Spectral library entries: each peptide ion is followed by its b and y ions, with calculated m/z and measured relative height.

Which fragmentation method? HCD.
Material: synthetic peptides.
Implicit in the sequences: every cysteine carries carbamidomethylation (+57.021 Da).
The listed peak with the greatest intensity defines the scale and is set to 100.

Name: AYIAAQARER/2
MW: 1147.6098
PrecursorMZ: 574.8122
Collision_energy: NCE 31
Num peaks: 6
175.119 100 y1
235.108 100 b2
348.192 50 b3
457.762 50 y8 2+
801.433 25 y7
974.505 25 b9

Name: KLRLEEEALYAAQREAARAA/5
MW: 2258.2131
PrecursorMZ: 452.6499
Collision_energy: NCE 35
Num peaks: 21
161.092 2 y2
300.171 1 b7 3+
372.709 2 y7 2+
385.232 4 b6 2+
388.230 2 y4
436.738 16 y8 2+
449.753 14 b7 2+
459.267 4 y5
463.258 2 b12 3+
472.257 61 y9 2+
485.272 39 b8 2+
507.776 100 y10 2+
541.814 12 b9 2+
588.310 3 y6
589.307 48 y11 2+
640.414 2 b5
645.849 2 y12 2+
769.457 2 b6
898.499 3 b7
969.536 6 b8
1082.620 1 b9

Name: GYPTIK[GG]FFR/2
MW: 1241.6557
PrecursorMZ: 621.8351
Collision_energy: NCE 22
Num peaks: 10
221.092 3 b2
322.187 1 y2
469.256 2 y3
511.793 100 y7 2+
532.277 2 b5
711.394 5 y4
774.414 1 b6
824.478 2 y5
925.525 3 y6
1022.578 11 y7

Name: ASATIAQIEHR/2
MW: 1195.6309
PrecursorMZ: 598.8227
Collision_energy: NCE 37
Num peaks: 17
159.076 13 b2
175.119 20 y1
230.114 5 b3
312.178 31 y2
331.161 12 b4
377.204 6 y6 2+
433.746 3 y7 2+
441.220 12 y3
444.245 2 b5
484.270 2 y8 2+
554.305 19 y4
682.363 29 y5
753.400 100 y6
866.484 34 y7
967.532 19 y8
1038.569 8 y9
1125.601 1 y10

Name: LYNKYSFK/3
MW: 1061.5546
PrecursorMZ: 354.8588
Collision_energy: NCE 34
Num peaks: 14
147.113 100 y1
277.155 6 b2
294.181 55 y2
341.682 13 b5 2+
381.213 58 y3
385.198 6 b6 2+
391.198 3 b3
393.711 6 y6 2+
475.243 10 y7 2+
544.277 65 y4
672.372 35 y5
682.356 6 b5
769.388 10 b6
786.414 29 y6

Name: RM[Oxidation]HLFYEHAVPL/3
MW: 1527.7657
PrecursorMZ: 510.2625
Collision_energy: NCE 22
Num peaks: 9
229.155 95 y2
277.647 2 b4 2+
328.223 2 y3
351.181 1 b5 2+
441.203 3 b3
565.764 16 b8 2+
601.282 63 b9 2+
650.816 100 b10 2+
993.461 2 b7

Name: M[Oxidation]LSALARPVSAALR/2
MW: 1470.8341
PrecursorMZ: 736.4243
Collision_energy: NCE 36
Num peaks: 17
175.119 94 y1
261.127 19 b2
288.203 6 y2
348.159 6 b3
357.219 3 y7 2+
419.196 5 b4
430.277 5 y4
435.269 5 y8 2+
470.788 3 y9 2+
517.309 8 y5
562.849 6 y11 2+
606.365 11 y12 2+
662.907 38 y13 2+
713.430 100 y7
759.418 3 b7
1184.646 5 b12
1297.730 3 b13

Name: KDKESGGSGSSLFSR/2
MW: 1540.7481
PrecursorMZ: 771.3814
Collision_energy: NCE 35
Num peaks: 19
175.119 55 y1
244.129 8 b2
262.151 3 y2
372.224 9 b3
501.267 3 b4
588.299 5 b5
640.810 5 b13 2+
645.320 100 b6
649.820 23 y13 2+
707.334 12 y14 2+
753.389 9 y7
840.421 6 y8
897.442 19 y9
954.464 25 y10
1041.496 42 y11
1133.543 3 b12
1170.539 28 y12
1298.634 5 y13
1413.661 19 y14

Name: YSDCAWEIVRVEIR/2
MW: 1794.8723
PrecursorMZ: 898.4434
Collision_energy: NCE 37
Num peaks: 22
175.119 62 y1
251.103 11 b2
288.203 100 y2
366.130 10 b3
417.246 8 y3
442.787 11 y7 2+
507.309 3 y8 2+
516.314 12 y4
526.160 3 b4
597.197 4 b5
600.348 5 y9 2+
635.867 7 y10 2+
672.415 3 y5
715.882 66 y11 2+
773.396 4 y12 2+
816.912 6 y13 2+
884.568 4 y7
912.319 3 b7
1013.610 3 y8
1199.690 3 y9
1280.573 6 b10
1508.684 28 b12